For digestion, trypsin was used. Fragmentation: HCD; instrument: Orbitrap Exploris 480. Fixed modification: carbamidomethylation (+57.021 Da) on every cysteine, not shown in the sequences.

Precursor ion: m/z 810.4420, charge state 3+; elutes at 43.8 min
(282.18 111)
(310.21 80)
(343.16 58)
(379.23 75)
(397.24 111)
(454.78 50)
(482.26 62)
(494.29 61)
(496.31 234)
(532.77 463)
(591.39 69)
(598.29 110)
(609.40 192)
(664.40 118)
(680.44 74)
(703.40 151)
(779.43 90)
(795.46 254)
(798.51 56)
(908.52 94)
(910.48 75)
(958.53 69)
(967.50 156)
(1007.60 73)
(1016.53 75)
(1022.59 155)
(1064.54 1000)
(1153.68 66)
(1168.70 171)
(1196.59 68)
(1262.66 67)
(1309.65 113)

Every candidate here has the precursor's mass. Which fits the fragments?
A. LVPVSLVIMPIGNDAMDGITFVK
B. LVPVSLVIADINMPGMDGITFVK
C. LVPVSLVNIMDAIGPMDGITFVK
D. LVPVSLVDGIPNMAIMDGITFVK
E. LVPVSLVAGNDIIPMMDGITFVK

Option B, LVPVSLVIADINMPGMDGITFVK.

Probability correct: 99%
Labelled peaks:
b3: 310.21
internal DIN: 343.16
internal PVSL: 397.24
y4: 494.29
b5: 496.31
y10++: 532.77
b6-H2O: 591.39
y11++: 598.29
b6: 609.40
y6: 664.40
y7: 779.43
y8: 910.48
y9: 967.50
b10: 1007.60
y10: 1064.54
y12: 1309.65